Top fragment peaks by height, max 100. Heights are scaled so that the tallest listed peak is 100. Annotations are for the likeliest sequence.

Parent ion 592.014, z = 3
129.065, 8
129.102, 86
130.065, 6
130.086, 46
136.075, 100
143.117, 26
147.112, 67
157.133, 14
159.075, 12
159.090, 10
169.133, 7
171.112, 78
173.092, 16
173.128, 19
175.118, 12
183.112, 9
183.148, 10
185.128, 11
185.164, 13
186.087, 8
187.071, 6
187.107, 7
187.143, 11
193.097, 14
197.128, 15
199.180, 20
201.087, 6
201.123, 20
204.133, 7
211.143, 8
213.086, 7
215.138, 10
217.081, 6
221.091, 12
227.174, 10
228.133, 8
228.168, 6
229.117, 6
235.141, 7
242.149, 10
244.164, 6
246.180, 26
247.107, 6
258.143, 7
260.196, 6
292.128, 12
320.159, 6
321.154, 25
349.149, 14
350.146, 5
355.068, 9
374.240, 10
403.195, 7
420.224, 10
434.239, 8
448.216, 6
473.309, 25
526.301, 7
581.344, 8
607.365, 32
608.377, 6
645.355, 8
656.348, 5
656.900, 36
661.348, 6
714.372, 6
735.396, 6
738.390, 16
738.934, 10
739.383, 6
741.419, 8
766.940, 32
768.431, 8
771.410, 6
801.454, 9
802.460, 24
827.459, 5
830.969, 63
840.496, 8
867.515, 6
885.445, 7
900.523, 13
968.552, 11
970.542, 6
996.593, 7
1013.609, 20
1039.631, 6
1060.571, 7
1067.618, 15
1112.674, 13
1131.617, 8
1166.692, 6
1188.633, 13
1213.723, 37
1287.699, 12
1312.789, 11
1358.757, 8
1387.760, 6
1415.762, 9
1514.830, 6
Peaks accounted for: 147.11 is y1, 246.18 is y2, 374.24 is y4, 473.31 is y5, 645.36 is y7, 801.45 is y8, 900.52 is y9, 1013.61 is y10, 1112.67 is y11, 1213.72 is y12, 607.37 is y12 2+, 1312.79 is y13, 656.90 is y13 2+, 766.94 is y15 2+, 802.46 is y16 2+, 830.97 is y17 2+, 171.11 is b2, 242.15 is b3, 129.10 is y1-H2O, 130.09 is y1-NH3, 228.17 is y2-H2O, 143.12 is a2, 129.07 is int. GA, 173.13 is int. VT-CO, 183.11 is int. VT-H2O, 186.09 is int. GAG, 193.10 is int. GY-CO, 201.12 is int. VT, 221.09 is int. GY, 228.13 is int. VGA, 292.13 is int. AGY, 320.16 is int. GYV, 349.15 is int. GAGY, 136.08 is imm Y
Best match: IGAGYVTVLVRGDVGAVK
Estimated probability: 0.99
Close rivals: nothing close
Mods: none
Chemical formula: C80H136N22O23
Matched intensity: 61%

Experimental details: Palaeoproteomic analysis of dental calculus from premodern commoners buried in an urban cemetery, used to identify dietary proteins and assess the accessibility of food items. Calculus from each individual was extracted separately, and EDTA and pellet fractions were analysed by LC-MS/MS alongside bone collagen stable isotope analysis. Calculus (<10 mg) decalcified with EDTA (Tryps-IN protocol); EDTA supernatant and washed pellet fractions digested with trypsin and Lys-C, C18 StageTip cleanup; LC-MS/MS on Orbitrap Q Exactive Plus. Sample conditions: organism: Homo sapiens; material: dental calculus (archaeological). Proteolysis was carried out with trypsin. Note that the data were acquired on Q Exactive Plus with HCD fragmentation.